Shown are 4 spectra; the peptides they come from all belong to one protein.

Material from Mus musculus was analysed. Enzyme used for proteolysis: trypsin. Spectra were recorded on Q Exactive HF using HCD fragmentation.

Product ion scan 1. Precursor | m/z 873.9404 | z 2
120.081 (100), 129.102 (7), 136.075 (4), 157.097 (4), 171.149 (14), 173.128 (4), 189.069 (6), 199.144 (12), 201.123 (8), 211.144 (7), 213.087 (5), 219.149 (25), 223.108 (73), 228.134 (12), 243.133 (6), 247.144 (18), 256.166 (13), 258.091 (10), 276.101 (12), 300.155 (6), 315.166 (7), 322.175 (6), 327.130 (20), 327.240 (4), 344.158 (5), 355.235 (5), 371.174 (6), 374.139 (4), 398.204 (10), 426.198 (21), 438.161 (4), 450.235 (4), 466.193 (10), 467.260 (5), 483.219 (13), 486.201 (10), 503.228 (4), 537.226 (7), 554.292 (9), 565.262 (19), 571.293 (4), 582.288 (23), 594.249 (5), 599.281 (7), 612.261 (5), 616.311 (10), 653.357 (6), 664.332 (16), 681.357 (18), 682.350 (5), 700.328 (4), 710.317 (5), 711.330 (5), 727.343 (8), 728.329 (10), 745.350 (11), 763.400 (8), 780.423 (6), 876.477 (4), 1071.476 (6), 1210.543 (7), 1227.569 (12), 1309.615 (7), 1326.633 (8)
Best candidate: GMSLNLEPDNVGVVVFG 0.99
Interpreted peaks: immonium F 120.081, y2 223.108, internal VF-CO 219.149, internal PDNVGV 582.288, internal PDNV 426.198, internal PDN 327.130, internal VF 247.144, internal VV-CO 171.149, internal PDNVG 483.219, internal VGV 256.166, b12 1227.569, b3 276.101, internal VV 199.144, internal LN 228.134, b7 745.350, b7-NH3 728.329, b6 616.311, b5-NH3 486.201, b3-H2O 258.091, internal SL 201.123, b7-H2O 727.343, b13 1326.633, b6-NH3 599.281, internal SLN 315.166, b12-NH3 1210.543, b13-NH3 1309.615, internal VG-CO 129.102, b2 189.069, b4-H2O 371.174, y3 322.175, b10 1071.476, internal LE 243.133, internal PD 213.087, internal VGVV 355.235, internal SL-CO 173.128, internal VG 157.097, b5 503.228

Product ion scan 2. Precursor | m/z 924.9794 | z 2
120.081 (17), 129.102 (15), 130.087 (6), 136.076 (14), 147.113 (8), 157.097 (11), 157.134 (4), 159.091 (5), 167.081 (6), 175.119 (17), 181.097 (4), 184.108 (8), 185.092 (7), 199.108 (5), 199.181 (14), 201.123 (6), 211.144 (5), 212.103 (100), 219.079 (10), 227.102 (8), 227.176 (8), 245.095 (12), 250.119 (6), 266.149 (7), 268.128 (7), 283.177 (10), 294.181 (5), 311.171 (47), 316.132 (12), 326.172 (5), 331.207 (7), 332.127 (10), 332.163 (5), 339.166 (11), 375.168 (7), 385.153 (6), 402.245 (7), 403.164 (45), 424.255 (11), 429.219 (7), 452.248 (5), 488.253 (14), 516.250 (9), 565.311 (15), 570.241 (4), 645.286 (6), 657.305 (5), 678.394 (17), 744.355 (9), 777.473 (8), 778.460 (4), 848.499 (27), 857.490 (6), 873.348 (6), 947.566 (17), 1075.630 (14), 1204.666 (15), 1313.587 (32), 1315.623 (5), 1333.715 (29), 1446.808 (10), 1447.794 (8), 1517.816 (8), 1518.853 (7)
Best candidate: SPM(ox)AIEEQVAVIYAGVR 0.99
Interpreted peaks: b4 403.164, y12 1333.715, y8 848.499, y1 175.119, y9 947.566, y6 678.394, y11 1204.666, y5 565.311, immonium Y 136.076, y10 1075.630, a5 488.253, internal PM(ox)A 316.132, a2 157.097, b4-CH4SO 339.166, y13 1446.808, b3 332.127, b5 516.250, y14 1517.816, y7 777.473, internal PM(ox)AI 429.219, y3 331.207, y4 402.245, a4 375.168, b2 185.092, b3-CH4SO 268.128, b6 645.286, b4-H2O 385.153, b2-H2O 167.081, internal M(ox)AI 332.163, b5-CH4SO 452.248

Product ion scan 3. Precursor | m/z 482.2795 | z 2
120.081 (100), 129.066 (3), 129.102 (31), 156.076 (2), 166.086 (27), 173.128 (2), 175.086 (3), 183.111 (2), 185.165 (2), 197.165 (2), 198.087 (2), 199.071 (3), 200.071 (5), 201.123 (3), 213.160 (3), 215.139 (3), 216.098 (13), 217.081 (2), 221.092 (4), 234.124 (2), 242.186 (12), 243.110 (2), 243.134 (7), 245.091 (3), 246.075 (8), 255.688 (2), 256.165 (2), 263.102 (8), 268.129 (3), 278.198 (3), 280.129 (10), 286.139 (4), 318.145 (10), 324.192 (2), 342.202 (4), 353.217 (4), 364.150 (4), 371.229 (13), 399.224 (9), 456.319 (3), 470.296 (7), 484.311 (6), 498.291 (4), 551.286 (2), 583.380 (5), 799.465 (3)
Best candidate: LKEIVTNF 0.99
Interpreted peaks: immonium F 120.081, y1 166.086, internal TN 216.098, b3 371.229, b2 242.186, y2 280.129, y2-NH3 263.102, internal KEIV 470.296, internal EI 243.134, b4 484.311, b5 583.380, b3-H2O 353.217, internal EIV 342.202, y3-NH3 364.150, internal EI-CO 215.139, internal VT 201.123, a4 456.319, internal IV 213.160, internal VT-H2O 183.111, internal EIV-H2O 324.192, internal IV-CO 185.165, internal TN-H2O 198.087, internal VT-CO 173.128

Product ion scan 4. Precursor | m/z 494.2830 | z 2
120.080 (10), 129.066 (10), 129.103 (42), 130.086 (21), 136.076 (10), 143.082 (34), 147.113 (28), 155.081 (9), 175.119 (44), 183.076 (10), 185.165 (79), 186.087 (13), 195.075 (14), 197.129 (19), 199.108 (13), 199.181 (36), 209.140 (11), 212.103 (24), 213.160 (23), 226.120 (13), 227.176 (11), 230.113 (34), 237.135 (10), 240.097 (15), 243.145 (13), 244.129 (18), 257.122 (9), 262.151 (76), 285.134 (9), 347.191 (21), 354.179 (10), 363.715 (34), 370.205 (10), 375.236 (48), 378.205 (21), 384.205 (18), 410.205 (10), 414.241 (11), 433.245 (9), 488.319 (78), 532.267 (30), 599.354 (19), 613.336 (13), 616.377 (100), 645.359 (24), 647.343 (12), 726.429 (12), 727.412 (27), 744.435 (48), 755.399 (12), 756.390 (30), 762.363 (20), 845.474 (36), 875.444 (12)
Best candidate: AATQQLLSR 0.99
Interpreted peaks: y5 616.377, y4 488.319, y2 262.151, y3 375.236, y6 744.435, y1 175.119, internal LL-CO 199.181, b2 143.082, y6-H2O²⁺ 363.715, internal TQ 230.113, y6-NH3 727.412, internal TQ-H2O 212.103, y5-NH3 599.354, b3 244.129, b6 613.336, b3-H2O 226.120, y7-H2O²⁺ 414.241, internal LL 227.176, b4-H2O 354.179, internal QQ 257.122

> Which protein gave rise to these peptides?
ATP synthase F(1) complex subunit alpha, mitochondrial (Atp5f1a, Q03265).

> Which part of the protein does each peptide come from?
GMSLNLEPDNVGVVVFG (104-120), AATQQLLSR (455-463), SPMAIEEQVAVIYAGVR (477-493), LKEIVTNF (540-547).

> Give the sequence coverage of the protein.
The coverage comes to 51 of 553 residues, or 9%.